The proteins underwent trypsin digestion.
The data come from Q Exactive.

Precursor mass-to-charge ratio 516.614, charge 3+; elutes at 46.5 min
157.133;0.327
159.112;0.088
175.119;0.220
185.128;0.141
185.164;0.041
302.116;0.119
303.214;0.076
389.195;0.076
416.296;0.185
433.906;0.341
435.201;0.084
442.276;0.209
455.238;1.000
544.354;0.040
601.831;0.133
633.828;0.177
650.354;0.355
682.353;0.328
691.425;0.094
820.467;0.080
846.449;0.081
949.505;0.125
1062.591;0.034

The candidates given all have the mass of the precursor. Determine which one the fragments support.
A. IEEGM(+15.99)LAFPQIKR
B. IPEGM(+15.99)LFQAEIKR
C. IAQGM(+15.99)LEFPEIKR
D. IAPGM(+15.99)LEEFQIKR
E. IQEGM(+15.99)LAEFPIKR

Answer: D

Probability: 98%
Marked peaks: 455.238 (y11^3+), 650.354 (y11-CH4SO^2+), 682.353 (y11^2+), 157.133 (a2), 175.119 (y1), 416.296 (y3), 633.828 (y10^2+), 185.128 (b2), 601.831 (y10-CH4SO^2+), 949.505 (y7), 302.116 (internal PGM(+15.99)), 691.425 (y5), 820.467 (y6), 303.214 (y2), 544.354 (y4), 1062.591 (y8)